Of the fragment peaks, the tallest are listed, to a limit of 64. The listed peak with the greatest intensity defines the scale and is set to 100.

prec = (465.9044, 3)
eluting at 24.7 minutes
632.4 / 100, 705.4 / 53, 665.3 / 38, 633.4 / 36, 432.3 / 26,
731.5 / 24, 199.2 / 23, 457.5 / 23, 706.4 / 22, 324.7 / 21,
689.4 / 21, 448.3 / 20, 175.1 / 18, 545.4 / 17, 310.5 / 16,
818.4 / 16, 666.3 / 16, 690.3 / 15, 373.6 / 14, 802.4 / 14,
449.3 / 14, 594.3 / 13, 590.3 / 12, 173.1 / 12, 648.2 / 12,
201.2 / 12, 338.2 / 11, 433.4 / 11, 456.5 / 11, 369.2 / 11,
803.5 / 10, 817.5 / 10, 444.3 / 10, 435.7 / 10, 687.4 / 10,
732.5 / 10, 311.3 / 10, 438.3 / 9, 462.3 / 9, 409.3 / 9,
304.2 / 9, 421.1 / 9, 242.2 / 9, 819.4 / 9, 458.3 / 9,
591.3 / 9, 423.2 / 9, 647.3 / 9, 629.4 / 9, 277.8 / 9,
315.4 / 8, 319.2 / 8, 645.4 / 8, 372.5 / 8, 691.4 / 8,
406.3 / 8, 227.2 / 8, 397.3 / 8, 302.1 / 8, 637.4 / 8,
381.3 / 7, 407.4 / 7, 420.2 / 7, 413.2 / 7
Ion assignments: 304.2 (y2+ +ER), 432.3 (y3+ +Q), 545.4 (y4+ +L), 632.4 (y5+ +S), 731.5 (y6+ +V), 802.4 (y7+ +A), 369.2 (b4+), 594.3 (b6+ +PQ), 665.3 (b7+ +A), 175.1 (y1+ or b2+), 633.4 (y5+ isotope), 666.3 (b7+ isotope), 732.5 (y6+ isotope)
Suggested sequence: SSHGPQAVSLQER
Confidence: firm, 99%
Modifications: none
Molecular formula: C57H94N20O21
Calculated monoisotopic mass: 1394.6902 Da
Mass error: +0.8 ppm
Explained intensity: 35%
Bonds covered: 7 of 12
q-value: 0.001
Neutral mass: 1394.691 Da
Order not fixed by the main ion series: S1-G4, P5-Q6, E12-R13

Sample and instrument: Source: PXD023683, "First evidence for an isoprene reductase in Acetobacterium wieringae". Enzyme: trypsin. Setup: Orbitrap Fusion Lumos, HCD. Fragment masses are of low resolution, good to about 0.5 m/z.